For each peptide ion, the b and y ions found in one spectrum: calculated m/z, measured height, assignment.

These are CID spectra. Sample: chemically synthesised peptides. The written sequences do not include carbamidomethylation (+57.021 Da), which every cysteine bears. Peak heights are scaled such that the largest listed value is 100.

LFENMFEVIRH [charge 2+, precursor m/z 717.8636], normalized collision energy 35
- 261.1598;18 b2
- 312.1779;33 y2
- 327.1901;1 y5++
- 390.2024;6 b3
- 400.7243;1 y6++
- 425.2619;28 y3
- 466.2446;2 y7++
- 504.2453;6 b4
- 523.2660;16 y8++
- 524.3303;48 y4
- 587.7873;45 y9++
- 635.2858;20 b5
- 640.3288;8 b10++
- 653.3729;58 y5
- 661.3215;37 y10++
- 782.3542;13 b6
- 800.4413;100 y6
- 911.3968;5 b7
- 931.4818;28 y7
- 1010.4652;12 b8
- 1045.5248;32 y8
- 1123.5492;10 b9
- 1174.5674;40 y9
- 1279.6504;63 b10
- 1321.6357;1 y10

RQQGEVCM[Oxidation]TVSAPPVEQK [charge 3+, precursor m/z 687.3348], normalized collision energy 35
- 207.1164;1 b3++
- 252.1448;1 y4++
- 275.1714;2 y2
- 285.1670;1 b2
- 300.1484;1 b5++
- 300.6712;1 y5++
- 349.1976;6 y6++
- 384.7162;2 y7++
- 404.2140;3 y3
- 413.2256;1 b3
- 428.2322;2 y8++
- 470.2470;1 b4
- 477.7664;1 y9++
- 503.2157;2 b8++
- 503.2824;2 y4
- 528.2902;1 y10++
- 553.7395;8 b9++
- 599.2896;3 b5
- 600.3351;4 y5
- 601.8079;4 y11++
- 603.2737;100 b10++
- 646.7897;19 b11++
- 682.3083;1 b12++
- 697.3879;62 y6
- 698.3580;29 b6
- 730.8347;1 b13++
- 731.3574;2 y13++
- 768.4250;14 y7
- 779.3610;1 b14++
- 795.8787;1 y14++
- 824.3895;1 y15++
- 828.8953;10 b15++
- 855.4570;76 y8
- 858.3887;4 b7
- 888.4188;1 y16++
- 893.4166;9 b16++
- 952.4481;1 y17++
- 954.5255;3 y9
- 957.4459;5 b17++
- 1005.4241;1 b8
- 1055.5731;2 y10
- 1106.4717;1 b9
- 1202.6085;1 y11
- 1205.5402;1 b10
- 1292.5721;1 b11
- 1362.6392;1 y12
- 1363.6093;2 b12
- 1557.7148;1 b14

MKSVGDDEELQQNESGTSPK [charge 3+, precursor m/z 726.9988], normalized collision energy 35
- 244.1656;20 y2
- 245.1370;4 y5++
- 252.1360;1 b5++
- 260.1427;7 b2
- 331.1976;23 y3
- 347.1747;3 b3
- 353.1743;3 y7++
- 367.1629;1 b7++
- 410.1958;3 y8++
- 432.2453;6 y4
- 446.2432;10 b4
- 474.2251;19 y9++
- 489.2667;36 y5
- 496.2055;4 b9++
- 503.2646;5 b5
- 538.2543;44 y10++
- 552.7475;19 b10++
- 576.2988;73 y6
- 594.7964;41 y11++
- 616.7768;54 b11++
- 618.2916;22 b6
- 659.3177;11 y12++
- 680.8061;47 b12++
- 705.3414;61 y7
- 733.3185;6 b7
- 737.8276;7 b13++
- 781.3525;6 y14++
- 802.3489;41 b14++
- 819.3843;100 y8
- 845.8649;16 b15++
- 862.3611;10 b8
- 867.3766;15 y16++
- 874.3756;5 b16++
- 916.9109;18 y17++
- 924.8995;25 b17++
- 947.4429;92 y9
- 960.4269;32 y18++
- 968.4155;24 b18++
- 991.4037;39 b9
- 1016.9418;7 b19++
- 1024.4744;5 y19++
- 1075.5015;33 y10
- 1104.4878;48 b10
- 1188.5854;5 y11
- 1232.5464;28 b11
- 1317.6281;1 y12
- 1360.6050;3 b12
- 1474.6478;1 b13
- 1561.6976;1 y14
- 1603.6904;1 b14
- 1676.7246;1 y15

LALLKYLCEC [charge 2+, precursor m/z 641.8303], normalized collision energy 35
- 179.0485;1 y1
- 185.1284;3 b2
- 270.1994;1 b5++
- 298.2125;22 b3
- 308.0911;12 y2
- 408.2731;1 b7++
- 411.2966;22 b4
- 468.1217;96 y3
- 493.2277;1 y7++
- 539.3915;14 b5
- 549.7698;33 y8++
- 552.8098;3 b9++
- 581.2058;11 y4
- 585.2883;3 y9++
- 702.4549;13 b6
- 744.2691;40 y5
- 815.5389;100 b7
- 872.3641;39 y6
- 975.5696;32 b8
- 985.4482;23 y7
- 1098.5322;14 y8
- 1104.6122;29 b9
- 1169.5693;2 y9

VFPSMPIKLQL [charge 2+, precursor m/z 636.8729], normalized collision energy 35
- 247.1441;2 b2
- 260.1605;1 y2
- 344.1969;1 b3
- 356.2418;1 y6++
- 373.2445;1 y3
- 421.7621;1 y7++
- 431.2289;1 b4
- 465.2781;1 y8++
- 501.3395;1 y4
- 507.2963;1 b9++
- 513.8044;100 y9++
- 562.2694;10 b5
- 571.3256;13 b10++
- 587.3386;3 y10++
- 614.4236;1 y5
- 659.3221;1 b6
- 711.4763;22 y6
- 772.4062;1 b7
- 842.5168;2 y7
- 900.5012;1 b8
- 929.5488;1 y8
- 1013.5853;2 b9
- 1026.6016;9 y9
- 1141.6438;1 b10
- 1173.6700;1 y10

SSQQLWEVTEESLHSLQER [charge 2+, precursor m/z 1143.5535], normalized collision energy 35
- 431.1885;5 b4
- 432.2201;12 y3
- 544.2725;9 b5
- 545.3042;18 y4
- 614.3018;4 y10++
- 632.3362;53 y5
- 664.8257;1 y11++
- 714.3599;5 y12++
- 730.3519;10 b6
- 769.3951;70 y6
- 859.3945;14 b7
- 871.9208;8 y14++
- 882.4792;22 y7
- 927.9471;1 b16++
- 928.4629;6 y15++
- 958.4629;16 b8
- 969.5112;52 y8
- 1059.5105;7 b9
- 1098.5538;48 y9
- 1188.5531;5 b10
- 1227.5964;33 y10
- 1317.5957;7 b11
- 1328.6440;100 y11
- 1404.6278;5 b12
- 1427.7125;54 y12
- 1517.7118;2 b13
- 1556.7551;48 y13
- 1654.7708;25 b14
- 1741.8027;8 b15
- 1742.8344;41 y14
- 1854.8868;6 b16
- 1855.9185;12 y15
- 1982.9454;2 b17
- 1983.9771;4 y16

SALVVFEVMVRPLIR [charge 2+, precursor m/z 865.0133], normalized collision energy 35
- 272.1605;12 b3
- 288.2030;3 y2
- 371.2289;15 b4
- 401.2871;2 y3
- 470.2973;7 b5
- 492.3128;36 y8++
- 498.3398;40 y4
- 556.8340;7 y9++
- 616.3470;8 b11++
- 617.3657;7 b6
- 630.3683;11 y10++
- 654.4410;8 y5
- 664.8734;4 b12++
- 679.9025;14 y11++
- 721.4154;28 b13++
- 729.4367;100 y12++
- 746.4083;11 b7
- 753.5094;10 y6
- 777.9575;4 b14++
- 785.9787;12 y13++
- 821.4973;20 y14++
- 845.4767;10 b8
- 884.5499;8 y7
- 976.5172;5 b9
- 983.6183;13 y8
- 1075.5856;5 b10
- 1112.6609;9 y9
- 1231.6868;36 b11
- 1259.7292;11 y10
- 1328.7395;2 b12
- 1358.7977;6 y11
- 1441.8236;9 b13
- 1457.8661;1 y12
- 1554.9076;33 b14